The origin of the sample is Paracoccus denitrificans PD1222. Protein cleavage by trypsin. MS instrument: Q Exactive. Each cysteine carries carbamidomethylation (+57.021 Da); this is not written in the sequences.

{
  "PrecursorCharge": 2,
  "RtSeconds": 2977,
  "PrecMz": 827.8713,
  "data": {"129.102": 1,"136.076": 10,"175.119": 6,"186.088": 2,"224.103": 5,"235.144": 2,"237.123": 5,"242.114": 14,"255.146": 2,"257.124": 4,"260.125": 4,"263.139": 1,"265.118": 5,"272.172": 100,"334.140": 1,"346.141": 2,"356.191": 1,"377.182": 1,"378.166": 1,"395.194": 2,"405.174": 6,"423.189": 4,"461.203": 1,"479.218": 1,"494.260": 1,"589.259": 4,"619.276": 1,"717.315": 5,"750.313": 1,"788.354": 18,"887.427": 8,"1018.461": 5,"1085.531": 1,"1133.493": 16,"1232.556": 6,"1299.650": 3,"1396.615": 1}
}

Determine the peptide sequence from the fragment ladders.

Precursor m/z 827.8713, charge 2+, neutral mass 1653.728 Da.

y ions in order from the C-terminus, measured from water plus a proton (19.018):
y1 175.119: +156.101 = R
y2 272.172: +97.053 = P
y(n) 589.259: +317.087 = a stretch of undetermined residues
y(n) 717.315: +128.056 = Q
y(n) 788.354: +71.039 = A
y(n) 887.427: +99.073 = V
y(n) 1018.461: +131.034 = M
y(n) 1133.493: +115.032 = D
y(n) 1232.556: +99.063 = V
MH+ - last y ion: 422.18 = a stretch of undetermined residues

b series, read from the N-terminus, beginning at a proton (1.007):
b(n) 260.125: +259.118 = possibly C(+57.02) + V, or K + M, or M + Q
b(n) 423.189: +163.064 = Y

Putting the steps together: {259.118}YVDMVAQ{317.087}PR. This is not a full sequence.

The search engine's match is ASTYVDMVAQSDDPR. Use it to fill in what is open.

The gap of 259.118 is AST, calculated 259.117.
The gap of 317.087 is SDD, calculated 317.086.
Calculated mass 1653.730 Da; observed 1653.728 Da.

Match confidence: firm, 99%
Interpreted peaks:
- 175.119: y1
- 272.172: y2
- 589.259: y5
- 717.315: y6
- 788.354: y7
- 887.427: y8
- 1018.461: y9
- 1133.493: y10
- 1232.556: y11
- 260.125: b3
- 423.189: b4
- 255.146: y2-NH3
- 242.114: b3-H2O
- 405.174: b4-H2O
- 619.276: b6-H2O
- 750.313: b7-H2O
- 395.194: a4
- 235.144: internal-YV-CO
- 237.123: internal-TY-CO
- 263.139: internal-YV
- 265.118: internal-TY
- 346.141: internal-VDM
- 378.166: internal-YVD
- 136.076: immonium Y